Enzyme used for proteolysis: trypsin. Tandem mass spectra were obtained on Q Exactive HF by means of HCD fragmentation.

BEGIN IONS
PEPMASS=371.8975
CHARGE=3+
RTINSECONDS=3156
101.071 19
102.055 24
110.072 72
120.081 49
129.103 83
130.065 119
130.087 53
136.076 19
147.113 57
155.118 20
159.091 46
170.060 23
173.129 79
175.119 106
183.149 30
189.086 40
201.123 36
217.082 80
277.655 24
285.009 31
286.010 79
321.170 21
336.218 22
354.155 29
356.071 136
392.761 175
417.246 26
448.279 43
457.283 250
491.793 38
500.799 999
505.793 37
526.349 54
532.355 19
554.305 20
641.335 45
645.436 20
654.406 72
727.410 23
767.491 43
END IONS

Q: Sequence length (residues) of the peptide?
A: It has 9 residues.

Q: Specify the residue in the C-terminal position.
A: It is arginine (R).

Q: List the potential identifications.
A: LSELQLRVR - 0.99

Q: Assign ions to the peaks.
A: 101.071 -> imm. Q, 102.055 -> imm. E, 173.129 -> a2, 175.119 -> y1, 189.086 -> int(SE-CO), 201.123 -> b2, 217.082 -> int(SE), 336.218 -> y5^2, 392.761 -> y6^2, 448.279 -> y7-H2O^2, 457.283 -> y7^2, 491.793 -> y8-H2O^2, 500.799 -> y8^2, 526.349 -> y4-NH3, 654.406 -> y5-NH3, 767.491 -> y6-NH3

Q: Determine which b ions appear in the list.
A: b2.